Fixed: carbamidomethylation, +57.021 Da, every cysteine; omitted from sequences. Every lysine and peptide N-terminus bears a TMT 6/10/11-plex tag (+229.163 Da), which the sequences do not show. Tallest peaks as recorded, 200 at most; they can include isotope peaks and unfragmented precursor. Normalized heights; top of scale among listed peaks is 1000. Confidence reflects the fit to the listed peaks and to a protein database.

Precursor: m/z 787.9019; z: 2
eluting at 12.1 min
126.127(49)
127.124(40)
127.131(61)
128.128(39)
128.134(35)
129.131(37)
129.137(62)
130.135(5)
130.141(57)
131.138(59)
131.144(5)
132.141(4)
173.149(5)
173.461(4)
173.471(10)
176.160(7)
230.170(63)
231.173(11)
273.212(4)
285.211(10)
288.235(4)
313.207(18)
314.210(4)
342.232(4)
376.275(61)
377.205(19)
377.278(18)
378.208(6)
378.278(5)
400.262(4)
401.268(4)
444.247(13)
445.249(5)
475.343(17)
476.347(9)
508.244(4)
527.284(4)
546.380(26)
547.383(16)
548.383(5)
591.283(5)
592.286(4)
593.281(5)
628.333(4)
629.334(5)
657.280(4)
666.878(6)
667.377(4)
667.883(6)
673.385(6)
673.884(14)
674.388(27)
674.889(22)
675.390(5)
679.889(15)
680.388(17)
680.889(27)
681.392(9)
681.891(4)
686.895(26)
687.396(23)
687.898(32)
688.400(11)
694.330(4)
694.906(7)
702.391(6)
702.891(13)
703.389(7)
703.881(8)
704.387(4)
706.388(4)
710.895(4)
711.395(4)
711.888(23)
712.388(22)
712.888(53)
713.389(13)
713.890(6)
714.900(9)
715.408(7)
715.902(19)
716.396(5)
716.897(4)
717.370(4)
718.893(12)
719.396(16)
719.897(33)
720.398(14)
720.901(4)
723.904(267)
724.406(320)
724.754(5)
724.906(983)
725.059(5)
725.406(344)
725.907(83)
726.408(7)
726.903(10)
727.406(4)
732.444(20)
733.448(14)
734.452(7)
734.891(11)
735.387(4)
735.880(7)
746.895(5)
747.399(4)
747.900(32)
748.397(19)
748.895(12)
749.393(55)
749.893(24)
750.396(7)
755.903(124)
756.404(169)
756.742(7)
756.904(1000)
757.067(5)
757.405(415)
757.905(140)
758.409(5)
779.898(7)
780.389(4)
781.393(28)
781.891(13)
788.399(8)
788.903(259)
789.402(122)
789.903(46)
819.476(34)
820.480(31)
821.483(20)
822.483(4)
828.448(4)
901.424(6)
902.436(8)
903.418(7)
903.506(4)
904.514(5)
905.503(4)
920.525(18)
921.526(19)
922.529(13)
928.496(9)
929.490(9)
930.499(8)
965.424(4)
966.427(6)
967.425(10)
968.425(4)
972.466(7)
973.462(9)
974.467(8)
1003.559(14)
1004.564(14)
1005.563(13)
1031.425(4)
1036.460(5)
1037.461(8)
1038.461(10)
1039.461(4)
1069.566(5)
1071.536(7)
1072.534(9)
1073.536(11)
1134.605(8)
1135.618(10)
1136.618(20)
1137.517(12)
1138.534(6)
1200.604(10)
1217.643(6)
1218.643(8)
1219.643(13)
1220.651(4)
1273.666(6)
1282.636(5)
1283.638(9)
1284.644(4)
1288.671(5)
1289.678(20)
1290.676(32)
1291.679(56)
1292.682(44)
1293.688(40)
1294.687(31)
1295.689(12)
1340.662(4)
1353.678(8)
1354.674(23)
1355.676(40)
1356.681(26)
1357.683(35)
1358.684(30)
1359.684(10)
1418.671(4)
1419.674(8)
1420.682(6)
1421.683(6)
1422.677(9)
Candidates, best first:
- M[Oxidation]MM[Oxidation]TSGEAVK: 0.55
- M[Oxidation]M[Oxidation]MTSGEAVK: 0.35
Protein: ADP/ATP translocase (CTHT_0015330, G0S1Y8); Location: 248-257
Matched peaks (top candidate): reporter ion (126.127), reporter ion (127.124), reporter ion (127.131), reporter ion (128.128), reporter ion (128.134), reporter ion (129.131), reporter ion (129.137), reporter ion (130.135), reporter ion (130.141), reporter ion (131.138), reporter ion (131.144), reporter ion M+1 (132.141), whole tag (230.170), whole tag M+1 (231.173), y1 (376.275), b1 (377.205), y1 M+1 (377.278), b1 M+1 (378.208), y1 M+2 (378.278), b2-64 (444.247), b2-64 M+1 (445.249), y2 (475.343), y2 M+1 (476.347), b2 (508.244), y3 (546.380), y3 M+1 (547.383), y3 M+2 (548.383), b3-64 (591.283), y5 (732.444), y5 M+1 (733.448), y5 M+2 (734.452), parent-64^2+ (755.903), parent-64^2+ M+1 (756.404), y6 (819.476), y6 M+1 (820.480), y6 M+2 (821.483), y6 M+3 (822.483), y7 (920.525), y7 M+1 (921.526), y7 M+2 (922.529), b7-64 (965.424), y8-64 (1003.559), y8-64 M+1 (1004.564), y8-64 M+2 (1005.563), b8-64 (1036.460), y9-64 (1134.605)

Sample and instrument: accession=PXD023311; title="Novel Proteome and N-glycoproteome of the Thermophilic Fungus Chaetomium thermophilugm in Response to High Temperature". Sample: Thermochaetoides thermophila. Conditions of this sample: strain: CGMCC 3.17990; material: mycelium; medium: CCM medium; time: 3 days growth; temperature: 30, 50 and 55 °C mixed in one TMT set; fraction: 17. The sample was digested using trypsin. Tandem mass spectra were obtained on Q Exactive Plus by means of HCD fragmentation.